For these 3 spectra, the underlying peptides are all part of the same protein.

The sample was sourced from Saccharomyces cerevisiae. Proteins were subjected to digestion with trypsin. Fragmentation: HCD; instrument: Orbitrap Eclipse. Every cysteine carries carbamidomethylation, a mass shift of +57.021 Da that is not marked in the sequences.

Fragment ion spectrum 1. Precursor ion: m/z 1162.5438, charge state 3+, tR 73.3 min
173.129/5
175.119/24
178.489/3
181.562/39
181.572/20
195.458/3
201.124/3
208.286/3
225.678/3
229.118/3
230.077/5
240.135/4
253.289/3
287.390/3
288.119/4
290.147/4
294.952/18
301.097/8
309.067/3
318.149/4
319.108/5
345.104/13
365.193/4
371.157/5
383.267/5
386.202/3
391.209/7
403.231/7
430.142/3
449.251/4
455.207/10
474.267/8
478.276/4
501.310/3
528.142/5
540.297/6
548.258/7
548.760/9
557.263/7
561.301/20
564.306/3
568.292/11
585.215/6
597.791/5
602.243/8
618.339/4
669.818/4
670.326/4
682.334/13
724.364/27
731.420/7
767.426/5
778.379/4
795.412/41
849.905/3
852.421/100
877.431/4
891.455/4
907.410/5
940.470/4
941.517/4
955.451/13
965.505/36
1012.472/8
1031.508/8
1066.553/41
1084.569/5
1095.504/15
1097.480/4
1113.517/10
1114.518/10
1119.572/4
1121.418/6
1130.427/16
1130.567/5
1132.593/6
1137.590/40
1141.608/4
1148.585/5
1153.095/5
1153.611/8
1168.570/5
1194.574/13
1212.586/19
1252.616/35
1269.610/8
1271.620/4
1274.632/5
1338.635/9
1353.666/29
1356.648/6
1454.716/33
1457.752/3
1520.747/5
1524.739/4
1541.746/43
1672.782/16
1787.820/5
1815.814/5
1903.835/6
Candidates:
1) M(+15.99)K(+42.01)HLNICGTVGSIDNDMSTTDATIGAYSALDR, probability 99%
Ions assigned:
852.421  y(8)
1541.746  y(15)
795.412  b(6)
1066.553  y(10)
1137.590  y(11)
965.505  y(9)
1252.616  y(12)
1454.716  y(14)
1353.666  y(13)
724.364  y(6)
175.119  y(1)
561.301  y(5)
1212.586  b(10)
1672.782  y(16)
1095.504  b(9)-H2O
1194.574  b(10)-H2O
345.104  internal DND
682.334  b(5)
955.451  b(7)
568.292  b(4)
1114.518  b(9) isotope
1113.517  b(9)
455.207  b(3)
548.760  b(9)-H2O^2+ isotope
1338.635  b(12)-H2O
474.267  y(4)
1012.472  b(8)
1269.610  b(11)
301.097  internal CGT-H2O
548.258  b(9)-H2O^2+
403.231  y(3)
557.263  b(9)^2+
391.209  b(3)-CH4SO
731.420  b(6)-CH4SO
540.297  a(4)
1356.648  b(12)
1148.585  b(10)-CH4SO
907.410  b(16)^2+
1520.747  b(14)-CH4SO
319.108  internal CGT
230.077  internal DN
1787.820  y(17)
767.426  a(6)
173.129  internal TV-CO
597.791  b(10)-H2O^2+
1119.572  y(11)-H2O
318.149  b(2)
618.339  b(5)-CH4SO
670.326  b(12)-H2O^2+ isotope
290.147  y(2)
478.276  internal HLNI
891.455  b(7)-CH4SO
288.119  internal TDA
669.818  b(12)-H2O^2+
365.193  internal HLN
201.124  internal TV
849.905  b(15)^2+
386.202  y(3)-NH3
229.118  internal ID

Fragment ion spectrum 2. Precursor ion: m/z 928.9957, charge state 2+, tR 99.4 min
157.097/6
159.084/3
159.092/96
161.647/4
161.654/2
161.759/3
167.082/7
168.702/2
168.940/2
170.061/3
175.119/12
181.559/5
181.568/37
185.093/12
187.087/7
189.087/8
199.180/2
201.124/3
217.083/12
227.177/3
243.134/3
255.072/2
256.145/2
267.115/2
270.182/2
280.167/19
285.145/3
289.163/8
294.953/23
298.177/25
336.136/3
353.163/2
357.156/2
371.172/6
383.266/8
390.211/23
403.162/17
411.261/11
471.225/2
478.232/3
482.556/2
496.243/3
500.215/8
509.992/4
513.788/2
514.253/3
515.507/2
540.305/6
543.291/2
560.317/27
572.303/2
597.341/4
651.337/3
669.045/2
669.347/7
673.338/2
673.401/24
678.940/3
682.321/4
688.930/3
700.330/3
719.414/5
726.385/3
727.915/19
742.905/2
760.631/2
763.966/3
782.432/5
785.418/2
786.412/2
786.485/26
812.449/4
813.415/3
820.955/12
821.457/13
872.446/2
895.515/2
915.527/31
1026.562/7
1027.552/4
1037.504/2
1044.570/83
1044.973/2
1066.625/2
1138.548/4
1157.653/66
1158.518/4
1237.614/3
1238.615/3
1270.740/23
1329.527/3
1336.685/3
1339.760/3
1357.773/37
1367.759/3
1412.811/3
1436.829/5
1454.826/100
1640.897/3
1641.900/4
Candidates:
1) SEWPSLIEELLK(+42.01)TNR, probability 99%
Ions assigned:
1454.826  y(12)
159.092  W immonium
1044.570  y(8)
1157.653  y(9)
1357.773  y(11)
915.527  y(7)
560.317  y(4)
786.485  y(6)
298.177  internal PSL
673.401  y(5)
390.211  y(3)
1270.740  y(10)
280.167  internal PSL-H2O
727.915  y(12)^2+
403.162  b(3)
821.457  y(13)^2+ isotope
185.093  internal PS
820.955  y(13)^2+
175.119  y(1)
217.083  b(2)
411.261  internal PSLI
189.087  a(2)
500.215  b(4)
289.163  y(2)
669.347  internal PSLIEE
1026.562  y(8)-H2O
167.082  internal PS-H2O
540.305  internal PSLIE
371.172  internal WPS
157.097  internal PS-CO
682.321  b(6)-H2O
1641.900  y(13) isotope
812.449  y(13)-NH3^2+
1027.552  y(8)-NH3
1640.897  y(13)
243.134  internal IE
813.415  b(7)
201.124  internal SL
1339.760  y(11)-H2O
700.330  b(6)
227.177  internal LI
543.291  y(4)-NH3
785.418  a(7)
199.180  internal LI-CO
353.163  internal WPS-H2O
513.788  y(8)-H2O^2+

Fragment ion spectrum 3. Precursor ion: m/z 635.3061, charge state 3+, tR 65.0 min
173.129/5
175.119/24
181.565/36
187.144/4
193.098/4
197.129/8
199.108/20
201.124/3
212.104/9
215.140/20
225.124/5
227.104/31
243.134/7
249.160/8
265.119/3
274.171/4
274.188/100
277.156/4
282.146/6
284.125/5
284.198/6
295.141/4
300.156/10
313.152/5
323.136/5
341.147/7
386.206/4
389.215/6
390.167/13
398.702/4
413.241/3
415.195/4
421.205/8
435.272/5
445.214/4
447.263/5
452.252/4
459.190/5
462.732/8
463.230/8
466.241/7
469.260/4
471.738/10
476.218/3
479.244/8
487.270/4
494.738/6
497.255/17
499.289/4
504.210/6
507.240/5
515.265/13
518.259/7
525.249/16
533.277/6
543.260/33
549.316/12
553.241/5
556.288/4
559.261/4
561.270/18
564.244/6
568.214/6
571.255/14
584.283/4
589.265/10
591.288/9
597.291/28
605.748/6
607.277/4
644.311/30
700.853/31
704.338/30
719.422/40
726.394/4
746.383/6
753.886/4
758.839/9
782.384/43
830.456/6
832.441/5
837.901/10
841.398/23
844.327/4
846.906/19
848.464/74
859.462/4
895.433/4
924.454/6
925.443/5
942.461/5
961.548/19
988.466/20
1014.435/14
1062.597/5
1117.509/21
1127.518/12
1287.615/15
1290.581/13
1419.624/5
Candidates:
1) GGPEYIK(+42.01)EFHWEDVR, probability 99%
Ions assigned:
274.188  y(2)
782.384  y(11)^2+
700.853  y(10)^2+
704.338  y(5)
644.311  y(9)^2+
597.291  y(13)^3+
175.119  y(1)
841.398  y(6)
1117.509  y(8)
988.466  y(7)
846.906  y(12)^2+
1287.615  y(9)
390.167  internal PEY
837.901  y(12)-H2O^2+
212.104  b(3)
421.205  y(6)^2+
341.147  b(4)
518.259  y(4)
568.214  internal HWED
389.215  y(3)
504.210  b(5)
494.738  y(7)^2+
313.152  a(4)
284.125  internal GPE
447.263  internal YIK(+42.01)
323.136  b(4)-H2O
895.433  y(13)^2+
559.261  y(8)^2+
584.283  internal K(+42.01)EFH
476.218  a(5)
413.241  internal IK(+42.01)E

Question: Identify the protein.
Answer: ATP-dependent 6-phosphofructokinase subunit beta (PFK2, P16862).

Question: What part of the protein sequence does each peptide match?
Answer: GGPEYIKEFHWEDVR (242-256), SEWPSLIEELLKTNR (312-326), MKHLNICGTVGSIDNDMSTTDATIGAYSALDR (335-366).

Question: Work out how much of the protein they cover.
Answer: They cover 62 of 959 residues (6%).